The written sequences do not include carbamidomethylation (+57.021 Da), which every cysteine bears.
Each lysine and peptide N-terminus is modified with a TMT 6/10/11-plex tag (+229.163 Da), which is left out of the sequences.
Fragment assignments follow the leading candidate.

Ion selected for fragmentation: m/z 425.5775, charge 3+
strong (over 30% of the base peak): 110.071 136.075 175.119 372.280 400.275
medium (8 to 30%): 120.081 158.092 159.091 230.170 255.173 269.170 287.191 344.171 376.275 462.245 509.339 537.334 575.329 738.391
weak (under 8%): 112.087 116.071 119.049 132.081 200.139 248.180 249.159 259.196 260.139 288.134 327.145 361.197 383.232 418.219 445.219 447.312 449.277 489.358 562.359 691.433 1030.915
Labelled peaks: {"y1": 175.119, "y2": 361.197, "y3": 462.245, "y4": 575.329, "y5": 738.391, "b1": 287.191, "b2": 400.275, "b3": 537.334, "b3^2": 269.170, "y1-NH3": 158.092, "y2-NH3": 344.171, "y3-NH3": 445.219, "a1": 259.196, "a2": 372.280, "a3": 509.339, "int. TW-CO": 260.139, "int. TW": 288.134, "immonium H": 110.071, "immonium R-NH3": 112.087, "immonium Y": 136.075, "immonium W": 159.091, "whole tag": 230.170}
Proposed sequence: GIHYITWR
Confidence in the match: confident, 99%
Other candidates: -
PTMs: only the fixed ones
Calculated mass: 1273.7134 Da
Bonds covered: 7 of 7
Source protein: EGF domain-specific O-linked N-acetylglucosamine transferase (Eogt, Q8BYW9)
Protein positions: 462-469
Observed mass: 1273.711 Da
Order not fixed by the main ion series: none

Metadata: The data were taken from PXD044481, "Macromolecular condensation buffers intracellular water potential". The biological material was derived from Mus musculus. The sample: material: primary lung fibroblasts; tmt channels: control, hypoosmotic, hyperosmotic, low temperature, high temperature (duplicates) mixed in one run. The proteins had been digested by trypsin. Instrument used: Q Exactive. Fragmentation used: HCD.